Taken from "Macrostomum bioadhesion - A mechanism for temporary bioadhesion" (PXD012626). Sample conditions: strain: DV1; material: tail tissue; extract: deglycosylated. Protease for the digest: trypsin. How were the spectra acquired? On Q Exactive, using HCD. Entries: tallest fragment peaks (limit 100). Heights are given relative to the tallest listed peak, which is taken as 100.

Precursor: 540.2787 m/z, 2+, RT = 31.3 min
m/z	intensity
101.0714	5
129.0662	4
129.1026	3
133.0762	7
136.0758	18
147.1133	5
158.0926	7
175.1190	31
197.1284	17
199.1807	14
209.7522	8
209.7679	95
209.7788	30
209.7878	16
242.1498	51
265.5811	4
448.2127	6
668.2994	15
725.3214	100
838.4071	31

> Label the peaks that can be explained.
y(1)+ +R 175.1190
y(4)+ +SAD 448.2127
y(6)+ +GY 668.2994
y(7)+ +G 725.3214
y(8)+ +I 838.4071
b(2)+ +GA 129.0662
b(3)+ +L 242.1498
y(1)-NH3+ 158.0926
a(2)+ 101.0714
imm Y 136.0758

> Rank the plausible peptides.
GALIGGYSADR
Reliability: confident
Other candidates: -

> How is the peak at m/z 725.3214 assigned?
The signal at m/z 725.3214 is annotated y(7)+: the last 7 residues (GGYSADR), charge 1+.

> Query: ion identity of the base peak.
Peak at m/z 725.3214, assigned y(7)+: the last 7 residues (GGYSADR), charge 1+.

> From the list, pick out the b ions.
b2 and b3.